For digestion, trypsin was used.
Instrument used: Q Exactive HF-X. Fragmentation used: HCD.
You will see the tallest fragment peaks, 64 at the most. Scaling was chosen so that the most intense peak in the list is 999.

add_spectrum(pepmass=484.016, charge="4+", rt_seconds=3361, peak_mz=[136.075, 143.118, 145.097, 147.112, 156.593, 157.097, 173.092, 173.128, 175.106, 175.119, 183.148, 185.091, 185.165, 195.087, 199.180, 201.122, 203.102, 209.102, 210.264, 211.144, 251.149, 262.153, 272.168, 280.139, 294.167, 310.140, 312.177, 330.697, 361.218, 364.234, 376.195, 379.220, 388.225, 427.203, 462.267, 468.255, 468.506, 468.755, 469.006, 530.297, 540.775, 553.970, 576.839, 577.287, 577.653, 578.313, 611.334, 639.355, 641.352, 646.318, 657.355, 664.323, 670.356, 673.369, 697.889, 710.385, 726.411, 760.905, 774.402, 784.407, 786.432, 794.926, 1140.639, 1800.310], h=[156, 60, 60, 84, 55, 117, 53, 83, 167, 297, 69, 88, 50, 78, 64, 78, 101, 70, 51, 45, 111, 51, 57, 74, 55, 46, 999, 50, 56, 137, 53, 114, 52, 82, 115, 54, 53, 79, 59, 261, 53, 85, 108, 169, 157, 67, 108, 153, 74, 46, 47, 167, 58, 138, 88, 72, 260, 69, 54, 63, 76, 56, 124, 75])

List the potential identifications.
TTAAHGLELRVPFLDHR
Estimated confidence: 99%

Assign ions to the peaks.
m/z 175.12: y1 +R
m/z 312.18: y2 +H
m/z 156.59: y2^2
m/z 427.20: y3 +D
m/z 784.41: y6 +PFL
m/z 576.84: y9^2 +LRV
m/z 641.35: y10^2 +E
m/z 697.89: y11^2 +L
m/z 726.41: y12^2 +G
m/z 794.93: y13^2 +H
m/z 530.30: y13^3
m/z 553.97: y14^3 +A
m/z 577.65: y15^3 +A
m/z 611.33: y16^3 +T
m/z 203.10: b2 +TT
m/z 294.17: y2-H2O
m/z 786.43: y13-NH3^2
m/z 185.09: b2-H2O
m/z 175.11: a2
m/z 145.10: int(TA-CO)
m/z 173.09: int(TA)
m/z 195.09: int(HG)
m/z 209.10: int(AH)
m/z 280.14: int(AAH)

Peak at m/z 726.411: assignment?
That's y12^2 at m/z 726.411, in other words the last 12 residues (GLELRVPFLDHR), charge 2+.

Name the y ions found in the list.
y1, y2, y3, y6, y9, y10, y11, y12, y13, y14, y15 and y16.

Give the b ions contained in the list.
b2.

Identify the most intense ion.
Assignment for m/z 312.177: y2, i.e. the last 2 residues (HR), charge 1+.